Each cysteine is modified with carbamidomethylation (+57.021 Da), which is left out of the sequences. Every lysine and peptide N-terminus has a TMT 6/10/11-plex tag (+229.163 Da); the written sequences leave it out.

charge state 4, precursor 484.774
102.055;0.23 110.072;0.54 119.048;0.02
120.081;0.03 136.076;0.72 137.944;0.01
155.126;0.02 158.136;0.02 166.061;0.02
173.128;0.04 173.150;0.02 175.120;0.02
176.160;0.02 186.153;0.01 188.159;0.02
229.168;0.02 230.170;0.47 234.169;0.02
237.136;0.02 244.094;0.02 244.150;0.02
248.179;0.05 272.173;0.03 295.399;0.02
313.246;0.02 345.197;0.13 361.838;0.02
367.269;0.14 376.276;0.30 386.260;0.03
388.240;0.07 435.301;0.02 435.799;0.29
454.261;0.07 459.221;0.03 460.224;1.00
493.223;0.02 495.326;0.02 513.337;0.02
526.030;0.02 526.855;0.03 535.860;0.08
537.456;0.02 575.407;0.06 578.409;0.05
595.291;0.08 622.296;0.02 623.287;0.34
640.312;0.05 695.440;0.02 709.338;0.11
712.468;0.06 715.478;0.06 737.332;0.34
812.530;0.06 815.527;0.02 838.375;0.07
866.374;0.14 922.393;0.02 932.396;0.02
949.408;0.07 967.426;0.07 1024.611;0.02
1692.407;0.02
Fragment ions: 376.276 -> y1, 367.269 -> y2^2, 435.799 -> y3^2, 535.860 -> y5^2, 345.197 -> b1, 460.224 -> b2, 623.287 -> b3, 737.332 -> b4, 866.374 -> b5, 967.426 -> b6, 526.855 -> y5-H2O^2, 949.408 -> b6-H2O, 595.291 -> a3, 709.338 -> a4, 838.375 -> a5, 237.136 -> int(VH), 244.094 -> int(NE), 495.326 -> int(HK), 695.440 -> int(TVHK), 102.055 -> immonium E, 110.072 -> immonium H, 136.076 -> immonium Y, 230.170 -> tag ion
Suggested sequence: DDYNETVHKK (confident)
PTMs: only the fixed ones | Chemical formula: C77[13C]12H141N18[15N]3O26 | Explained intensity: 82% | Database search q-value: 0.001 | Protein match: Serine/threonine-protein kinase TBK1 (TBK1, Q9UHD2) | Location: 452-461 | Measured neutral mass: 1935.067 Da

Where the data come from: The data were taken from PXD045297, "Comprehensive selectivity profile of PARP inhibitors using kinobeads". Sample source (organism): Homo sapiens. Proteins were proteolysed with trypsin.